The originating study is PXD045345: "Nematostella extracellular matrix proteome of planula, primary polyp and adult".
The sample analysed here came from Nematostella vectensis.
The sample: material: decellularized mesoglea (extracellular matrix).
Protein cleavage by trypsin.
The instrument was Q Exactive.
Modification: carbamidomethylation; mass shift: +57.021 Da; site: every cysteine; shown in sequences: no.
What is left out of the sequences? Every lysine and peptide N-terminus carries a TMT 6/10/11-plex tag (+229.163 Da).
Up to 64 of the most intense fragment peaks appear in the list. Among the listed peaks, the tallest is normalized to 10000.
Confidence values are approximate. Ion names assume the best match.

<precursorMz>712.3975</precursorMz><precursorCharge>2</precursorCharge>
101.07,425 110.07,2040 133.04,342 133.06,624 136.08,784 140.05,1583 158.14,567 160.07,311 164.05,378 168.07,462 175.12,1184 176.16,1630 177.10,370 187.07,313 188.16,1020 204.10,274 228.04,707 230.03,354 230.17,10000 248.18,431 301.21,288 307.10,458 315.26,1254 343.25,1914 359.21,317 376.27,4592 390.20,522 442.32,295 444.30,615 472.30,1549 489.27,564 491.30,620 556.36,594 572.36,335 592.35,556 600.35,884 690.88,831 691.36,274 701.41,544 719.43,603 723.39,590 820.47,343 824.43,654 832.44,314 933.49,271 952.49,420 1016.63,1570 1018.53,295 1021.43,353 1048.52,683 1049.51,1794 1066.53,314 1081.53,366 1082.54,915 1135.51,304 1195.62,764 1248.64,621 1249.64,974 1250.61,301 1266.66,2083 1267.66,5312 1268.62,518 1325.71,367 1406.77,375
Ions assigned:
mz,ion
376.27,y1+ +K
491.30,y2+ +D
592.35,y3+ +T
723.39,y4+ +M
824.43,y5+ +T
952.49,y6+ +Q
1081.53,y7+ +E
343.25,b1+ +L
472.30,b2+ +E
600.35,b3+ +Q
701.41,b4+ +T
832.44,b5+ +M
933.49,b6+ +T
1048.52,b7+ +D
315.26,a1+
444.30,a2+
572.36,a3+
101.07,Q immonium
230.17,cleaved tag
Proposed peptide: LEQTMTDK
Probability correct: 99%
Competing matches: nothing close
Monoisotopic mass: 1422.7794 Da; Error: +0.7 ppm; Share of listed intensity explained: 43%; Backbone bonds with an ion: 7 of 7; Source protein: MAP/microtubule affinity-regulating kinase 3 (NEMVEDRAFT_v1g139527, A7SZV3); Protein positions: 280-287; Organism: Nematostella vectensis; Neutral mass: 1422.780 Da; Residues the ladder does not order: none